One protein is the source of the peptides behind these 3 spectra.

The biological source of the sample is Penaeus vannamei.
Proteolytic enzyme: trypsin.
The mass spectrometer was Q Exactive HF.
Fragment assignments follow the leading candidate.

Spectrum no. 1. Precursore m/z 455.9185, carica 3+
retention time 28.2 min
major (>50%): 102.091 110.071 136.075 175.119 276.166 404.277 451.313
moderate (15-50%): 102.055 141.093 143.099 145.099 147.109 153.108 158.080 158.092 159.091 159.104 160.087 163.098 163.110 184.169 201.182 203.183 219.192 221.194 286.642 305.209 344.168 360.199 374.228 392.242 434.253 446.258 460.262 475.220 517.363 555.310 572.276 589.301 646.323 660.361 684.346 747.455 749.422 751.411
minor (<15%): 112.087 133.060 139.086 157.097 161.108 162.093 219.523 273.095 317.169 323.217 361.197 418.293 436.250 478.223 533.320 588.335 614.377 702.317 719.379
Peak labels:
y1: 175.119
y2: 276.166
y4: 478.223
y6: 702.317
b1: 404.277
b2: 517.363
y1-17: 158.092
imm(H): 110.071
imm(R-17): 112.087
intact tag: 305.209
Top hit: [+304.2054]-VIFSHSDTR
P(correct): 0.99

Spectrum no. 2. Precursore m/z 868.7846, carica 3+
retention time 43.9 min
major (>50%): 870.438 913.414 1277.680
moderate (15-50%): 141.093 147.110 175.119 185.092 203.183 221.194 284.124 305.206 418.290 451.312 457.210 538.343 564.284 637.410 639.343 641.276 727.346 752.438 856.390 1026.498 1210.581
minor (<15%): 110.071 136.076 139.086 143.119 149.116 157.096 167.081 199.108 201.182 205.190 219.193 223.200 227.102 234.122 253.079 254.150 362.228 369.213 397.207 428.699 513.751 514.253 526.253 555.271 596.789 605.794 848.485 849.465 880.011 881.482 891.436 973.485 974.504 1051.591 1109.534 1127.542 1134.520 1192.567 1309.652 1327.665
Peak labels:
y1: 451.312
y2: 538.343
y3: 637.410
y4: 752.438
y5: 881.482
y7: 1051.591
y9: 1277.680
y9^2: 639.343
b1: 362.228
b3: 564.284
b4: 727.346
b5: 856.390
b6: 913.414
b7: 1026.498
b8: 1127.542
b10: 1327.665
b8-18: 1109.534
b9-18: 1210.581
b10-18: 1309.652
int. PE-28: 199.108
int. PE: 227.102
int. PEG: 284.124
int. PEGL: 397.207
imm(Y): 136.076
Top hit: [+304.2054]-GSDYEGITTVPEGLEDVSK[+304.2054]
P(correct): 0.99

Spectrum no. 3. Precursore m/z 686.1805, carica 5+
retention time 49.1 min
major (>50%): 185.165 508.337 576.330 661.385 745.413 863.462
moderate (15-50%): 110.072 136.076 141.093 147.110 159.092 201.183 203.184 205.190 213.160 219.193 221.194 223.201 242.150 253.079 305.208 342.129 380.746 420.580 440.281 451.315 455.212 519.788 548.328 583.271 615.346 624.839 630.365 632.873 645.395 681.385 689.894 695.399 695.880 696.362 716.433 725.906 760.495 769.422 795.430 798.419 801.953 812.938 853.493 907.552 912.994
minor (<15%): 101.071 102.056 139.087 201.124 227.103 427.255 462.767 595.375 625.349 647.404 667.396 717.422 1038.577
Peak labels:
y1: 451.315
y2: 508.337
y3: 645.395
y4: 716.433
y5: 853.493
y5^2: 427.255
y6^2: 462.767
y7: 1038.577
y7^2: 519.788
y8^2: 576.330
y9^2: 632.873
y10^2: 661.385
y11^2: 725.906
y12^2: 769.422
y13^2: 812.938
y14^2: 863.462
y15^2: 912.994
b2: 213.160
b4^2: 380.746
b5: 907.552
b8^2: 624.839
b9^2: 681.385
b10^2: 745.413
b11^2: 801.953
a2: 185.165
int. VT: 201.124
int. PE: 227.103
int. LQ: 242.150
int. PED: 342.129
int. PEDL: 455.212
int. DK[+304.2054]: 548.328
int. PEDLQ: 583.271
int. VDK[+304.2054]: 647.404
int. DK[+304.2054]F: 695.399
imm(Q): 101.071
imm(E): 102.056
imm(H): 110.072
Top hit: LVDK[+304.2054]FPEDLQLVTSSEGILNAHAHGK[+304.2054]
P(correct): 0.99

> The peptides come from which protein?
Dipeptidase (C7M84_020850, A0A3R7P503).

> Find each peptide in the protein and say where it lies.
LVDKFPEDLQLVTSSEGILNAHAHGK (153-178), VIFSHSDTR (274-282), GSDYEGITTVPEGLEDVSK (378-396).

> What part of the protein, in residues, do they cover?
They cover 54 of 459 residues (12%).